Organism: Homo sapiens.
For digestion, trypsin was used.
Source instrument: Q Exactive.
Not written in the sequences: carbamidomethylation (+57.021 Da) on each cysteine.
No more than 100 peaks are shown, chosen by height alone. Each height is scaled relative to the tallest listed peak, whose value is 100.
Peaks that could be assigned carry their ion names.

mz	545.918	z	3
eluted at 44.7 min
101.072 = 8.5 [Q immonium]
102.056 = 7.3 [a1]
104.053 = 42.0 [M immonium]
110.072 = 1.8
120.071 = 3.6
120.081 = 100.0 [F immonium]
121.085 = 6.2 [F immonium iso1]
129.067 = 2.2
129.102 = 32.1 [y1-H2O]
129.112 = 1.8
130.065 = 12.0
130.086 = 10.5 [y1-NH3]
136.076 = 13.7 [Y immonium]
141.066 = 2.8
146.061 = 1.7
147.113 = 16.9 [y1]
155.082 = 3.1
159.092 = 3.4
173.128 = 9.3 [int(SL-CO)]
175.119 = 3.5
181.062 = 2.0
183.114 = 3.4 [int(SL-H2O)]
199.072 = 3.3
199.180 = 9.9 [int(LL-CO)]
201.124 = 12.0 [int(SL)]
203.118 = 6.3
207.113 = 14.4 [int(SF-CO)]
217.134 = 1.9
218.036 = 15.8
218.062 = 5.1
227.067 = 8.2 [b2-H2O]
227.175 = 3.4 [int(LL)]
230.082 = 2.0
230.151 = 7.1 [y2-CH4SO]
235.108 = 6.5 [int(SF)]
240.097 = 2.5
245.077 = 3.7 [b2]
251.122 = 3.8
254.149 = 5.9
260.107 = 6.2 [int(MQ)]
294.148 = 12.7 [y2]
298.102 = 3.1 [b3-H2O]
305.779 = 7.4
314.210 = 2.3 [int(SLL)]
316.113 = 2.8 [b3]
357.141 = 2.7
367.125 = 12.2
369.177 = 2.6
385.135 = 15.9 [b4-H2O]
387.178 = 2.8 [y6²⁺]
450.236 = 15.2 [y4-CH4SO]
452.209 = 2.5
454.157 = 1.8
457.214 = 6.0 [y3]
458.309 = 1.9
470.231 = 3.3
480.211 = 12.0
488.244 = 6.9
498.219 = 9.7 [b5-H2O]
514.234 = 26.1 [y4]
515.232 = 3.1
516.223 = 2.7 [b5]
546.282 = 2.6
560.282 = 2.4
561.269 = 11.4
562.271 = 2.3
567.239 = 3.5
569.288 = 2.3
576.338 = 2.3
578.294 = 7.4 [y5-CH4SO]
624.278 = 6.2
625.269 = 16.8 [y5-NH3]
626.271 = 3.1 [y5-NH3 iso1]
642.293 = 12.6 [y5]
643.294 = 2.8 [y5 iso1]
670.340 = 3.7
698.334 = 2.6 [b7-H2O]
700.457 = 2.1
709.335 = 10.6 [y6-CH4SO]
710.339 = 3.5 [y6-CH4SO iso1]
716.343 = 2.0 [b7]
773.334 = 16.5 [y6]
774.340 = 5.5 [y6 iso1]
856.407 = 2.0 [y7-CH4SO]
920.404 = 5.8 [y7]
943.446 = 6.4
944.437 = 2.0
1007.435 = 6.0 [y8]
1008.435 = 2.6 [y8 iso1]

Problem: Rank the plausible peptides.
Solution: EDASLLSFMQGYM(ox)K
Estimated confidence: 99%
Next best: none found